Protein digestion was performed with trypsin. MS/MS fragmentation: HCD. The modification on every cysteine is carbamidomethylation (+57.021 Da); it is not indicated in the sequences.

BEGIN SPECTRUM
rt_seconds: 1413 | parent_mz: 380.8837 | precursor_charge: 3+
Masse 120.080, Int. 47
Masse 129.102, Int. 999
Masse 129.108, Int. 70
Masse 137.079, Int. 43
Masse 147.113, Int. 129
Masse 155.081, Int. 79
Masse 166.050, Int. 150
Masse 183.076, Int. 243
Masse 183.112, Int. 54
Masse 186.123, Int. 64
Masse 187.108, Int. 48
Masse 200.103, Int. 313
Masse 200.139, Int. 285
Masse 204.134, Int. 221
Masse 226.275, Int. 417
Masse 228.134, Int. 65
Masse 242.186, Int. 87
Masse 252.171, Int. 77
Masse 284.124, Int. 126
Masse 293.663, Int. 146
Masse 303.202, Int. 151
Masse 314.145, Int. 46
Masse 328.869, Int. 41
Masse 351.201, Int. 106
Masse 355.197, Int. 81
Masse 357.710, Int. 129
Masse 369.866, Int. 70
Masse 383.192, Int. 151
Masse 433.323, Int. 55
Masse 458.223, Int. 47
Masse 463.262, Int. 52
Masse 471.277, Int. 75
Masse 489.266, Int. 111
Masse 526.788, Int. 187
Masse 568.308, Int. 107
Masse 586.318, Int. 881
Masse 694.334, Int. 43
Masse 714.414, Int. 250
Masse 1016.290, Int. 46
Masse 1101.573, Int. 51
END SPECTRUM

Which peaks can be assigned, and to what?
147.113 y1 +K; 204.134 y2 +G; 303.202 y3 +V; 489.266 y5 +GE; 586.318 y6 +P; 293.663 y6 2+; 714.414 y7 +K; 357.710 y7 2+; 471.277 y9 2+ +NL; 200.103 b2 +AQ; 314.145 b3 +N; 129.102 y1-H2O; 186.123 y2-H2O; 187.108 y2-NH3; 568.308 y6-H2O; 526.788 y10-NH3 2+; 183.076 b2-NH3; 155.081 internal-PG; 200.139 internal-NL-CO; 228.134 internal-NL; 242.186 internal-LK; 284.124 internal-PGE; 383.192 internal-PGEV

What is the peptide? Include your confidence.
AQNLKPGEVGK
ID confidence: very strong, 99%

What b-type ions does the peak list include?
b2 and b3.